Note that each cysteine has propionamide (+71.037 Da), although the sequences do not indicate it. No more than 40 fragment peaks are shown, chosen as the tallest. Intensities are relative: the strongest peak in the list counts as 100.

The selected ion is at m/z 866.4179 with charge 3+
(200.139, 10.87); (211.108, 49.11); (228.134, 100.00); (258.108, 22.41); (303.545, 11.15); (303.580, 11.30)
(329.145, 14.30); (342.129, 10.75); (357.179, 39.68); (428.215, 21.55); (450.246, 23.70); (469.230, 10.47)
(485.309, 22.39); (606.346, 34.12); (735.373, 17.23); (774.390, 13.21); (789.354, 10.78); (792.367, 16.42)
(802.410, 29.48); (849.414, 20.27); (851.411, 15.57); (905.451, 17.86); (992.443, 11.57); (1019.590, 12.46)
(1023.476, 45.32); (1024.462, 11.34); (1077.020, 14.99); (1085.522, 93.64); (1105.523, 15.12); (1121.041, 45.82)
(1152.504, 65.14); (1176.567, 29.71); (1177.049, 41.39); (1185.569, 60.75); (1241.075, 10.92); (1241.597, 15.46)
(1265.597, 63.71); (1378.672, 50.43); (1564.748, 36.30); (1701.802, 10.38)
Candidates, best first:
1) VQEAPIEEHWIIECNEGVFQR - high
Error: -2.4 ppm
Protein's organism: Bos taurus
Residues the ladder does not order: V1-Q2, P5-E8, G17-V18, F19-R21
Identified fragments:
450.246,y(3)+
606.346,y(5)+
735.373,y(6)+
849.414,y(7)+
1023.476,y(8)+
1152.504,y(9)+
1265.597,y(10)+
1378.672,y(11)+
1564.748,y(12)+
1701.802,y(13)+
851.411,y(13)++
1085.522,y(17)++
1121.041,y(18)++
1185.569,y(19)++
228.134,b(2)+
357.179,b(3)+
428.215,b(4)+
1077.020,y(17)-NH3++
1176.567,y(19)-H2O++
1177.049,y(19)-NH3++
1241.075,y(20)-NH3++
211.108,b(2)-NH3+
200.139,a(2)+
258.108,int(QE)
329.145,int(QEA)
469.230,int(PIEE)
792.367,int(PIEEHW)

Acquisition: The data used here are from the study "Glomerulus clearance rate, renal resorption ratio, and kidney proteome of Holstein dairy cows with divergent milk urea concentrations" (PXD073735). Source species: Bos taurus. Sample details: strain: German Holstein; material: kidney cortex and medulla; medium: total mixed ration, 15% crude protein. The proteins underwent trypsin digestion. For these measurements the instrument was Q Exactive HF.